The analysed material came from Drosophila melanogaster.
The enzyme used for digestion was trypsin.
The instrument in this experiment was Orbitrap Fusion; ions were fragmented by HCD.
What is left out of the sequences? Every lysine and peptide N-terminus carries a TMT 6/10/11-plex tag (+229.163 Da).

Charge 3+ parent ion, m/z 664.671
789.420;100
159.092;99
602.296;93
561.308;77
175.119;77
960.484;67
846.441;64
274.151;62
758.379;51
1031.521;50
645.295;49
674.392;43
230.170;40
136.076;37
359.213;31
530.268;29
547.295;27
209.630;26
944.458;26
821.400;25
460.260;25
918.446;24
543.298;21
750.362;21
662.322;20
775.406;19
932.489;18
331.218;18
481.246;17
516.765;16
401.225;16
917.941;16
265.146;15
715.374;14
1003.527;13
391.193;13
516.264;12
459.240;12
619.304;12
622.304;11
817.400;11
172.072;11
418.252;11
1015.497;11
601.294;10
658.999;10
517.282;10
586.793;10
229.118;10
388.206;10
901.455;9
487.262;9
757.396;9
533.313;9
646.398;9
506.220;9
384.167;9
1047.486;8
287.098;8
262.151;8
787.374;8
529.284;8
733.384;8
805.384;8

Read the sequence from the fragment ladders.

Taking the precursor at m/z 664.671 with its charge of 3+, we get a neutral mass of 1990.991 Da.

y ladder, starting at 19.018 for water plus a proton, read from the C-terminus:
y1 175.119: +156.101 = R
y2 331.218: +156.099 = R
y3 418.252: +87.034 = S
y4 547.295: +129.043 = E
y5 662.322: +115.027 = D
y6 775.406: +113.084 = L/I
Gap between the last y ion and the whole peptide (MH+): 1216.59 = an unassigned stretch

For the b series, read from the N-terminus and start from a proton (1.007):
b1 359.213: +358.206 = E with the terminal +229.16
b2 460.260: +101.047 = T
b3 561.308: +101.048 = T
b4 674.392: +113.084 = L/I
b5 789.420: +115.028 = D
b6 846.441: +57.021 = G
b7 960.484: +114.043 = N
b8 1031.521: +71.037 = A

The complement of y 775.406 lies 186.08 from b 1031.521: W

Matched peptide: ETTLDGNAWLDESRR. Calculated mass: 1990.991 Da. Telling L from I takes more than these masses.

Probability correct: 99%
Annotated peaks: 789.420 b5 | 159.092 imm. W | 602.296 y10 2+ | 561.308 b3 | 175.119 y1 | 960.484 b7 | 846.441 b6 | 274.151 y4 2+ | 758.379 y6-NH3 | 1031.521 b8 | 645.295 y5-NH3 | 674.392 b4 | 230.170 whole tag | 359.213 b1 | 530.268 y4-NH3 | 547.295 y4 | 209.630 y3 2+ | 944.458 y7-NH3 | 460.260 b2 | 543.298 b3-H2O | 662.322 y5 | 775.406 y6 | 932.489 a7 | 331.218 y2 | 481.246 y7 2+ | 516.765 y8 2+ | 401.225 y3-NH3 | 265.146 y4-H2O 2+ | 1003.527 a8 | 817.400 y14 2+ | 172.072 GN internal | 418.252 y3 | 1015.497 y8-NH3 | 658.999 precursor-NH3 3+ | 229.118 LD internal | 388.206 y6 2+ | 757.396 y6-H2O | 533.313 a3 | 646.398 a4 | 287.098 DGN internal | 529.284 y4-H2O